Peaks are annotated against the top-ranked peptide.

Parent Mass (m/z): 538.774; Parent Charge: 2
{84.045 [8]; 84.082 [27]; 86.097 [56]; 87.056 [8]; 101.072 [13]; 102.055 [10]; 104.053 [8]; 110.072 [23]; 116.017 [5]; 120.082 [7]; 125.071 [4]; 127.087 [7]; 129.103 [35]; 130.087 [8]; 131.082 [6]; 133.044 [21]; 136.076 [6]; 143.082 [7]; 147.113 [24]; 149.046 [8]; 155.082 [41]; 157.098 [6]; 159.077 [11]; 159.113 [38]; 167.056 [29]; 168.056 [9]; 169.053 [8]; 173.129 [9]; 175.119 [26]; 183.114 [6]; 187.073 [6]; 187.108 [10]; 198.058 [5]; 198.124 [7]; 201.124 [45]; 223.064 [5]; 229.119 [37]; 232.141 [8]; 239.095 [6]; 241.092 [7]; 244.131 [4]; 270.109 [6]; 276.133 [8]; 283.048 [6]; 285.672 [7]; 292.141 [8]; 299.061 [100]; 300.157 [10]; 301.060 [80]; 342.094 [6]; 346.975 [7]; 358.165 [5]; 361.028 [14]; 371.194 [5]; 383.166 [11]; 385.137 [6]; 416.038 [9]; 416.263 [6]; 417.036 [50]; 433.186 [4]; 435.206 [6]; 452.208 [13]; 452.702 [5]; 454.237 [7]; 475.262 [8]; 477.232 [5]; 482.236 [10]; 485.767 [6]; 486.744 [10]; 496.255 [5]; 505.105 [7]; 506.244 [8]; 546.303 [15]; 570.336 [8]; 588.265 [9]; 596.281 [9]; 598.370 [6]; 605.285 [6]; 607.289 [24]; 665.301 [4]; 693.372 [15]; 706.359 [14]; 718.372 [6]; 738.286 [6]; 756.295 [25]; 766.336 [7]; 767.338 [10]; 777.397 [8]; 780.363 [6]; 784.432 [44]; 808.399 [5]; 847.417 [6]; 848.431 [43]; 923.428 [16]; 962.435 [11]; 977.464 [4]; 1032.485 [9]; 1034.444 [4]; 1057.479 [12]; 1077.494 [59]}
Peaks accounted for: 147.11 -> y1 +K; 435.21 -> y4 +C[Carbamidomethyl]GA; 506.24 -> y5 +A; 607.29 -> y6 +T; 706.36 -> y7 +V; 777.40 -> y8 +A; 848.43 -> y9 +A; 977.46 -> y10 +E; 229.12 -> b2 +VE; 300.16 -> b3 +A; 371.19 -> b4 +A; 129.10 -> y1-H2O; 130.09 -> y1-NH3; 201.12 -> a2; 84.05 -> Imm-E-H2O; 84.08 -> Imm-K-NH3; 102.06 -> Imm-E; 133.04 -> Imm-C(cam)
Putative peptide: VEAAVTAC[Carbamidomethyl]GAK [0.99]
PTMs: carbamidomethylation on C8
Molecular formula: C44H77N13O16S
Calculated mass: 1075.5332 Da
Explained intensity: 23%
Cleavages seen: 8 of 10
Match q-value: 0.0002
Neutral mass: 1075.533 Da

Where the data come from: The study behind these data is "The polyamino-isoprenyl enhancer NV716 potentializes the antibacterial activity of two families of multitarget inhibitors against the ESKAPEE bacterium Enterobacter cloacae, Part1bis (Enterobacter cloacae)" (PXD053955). Derived from Enterobacter cloacae. Conditions of this sample: strain: ATCC 23355; material: cell lysate; extract: streptavidin enrichment of click-labelled proteins. Protein cleavage by trypsin. These spectra were measured on Q Exactive Plus. Fragment m/z values are singly charged equivalents where a charge could be assigned, and as recorded otherwise.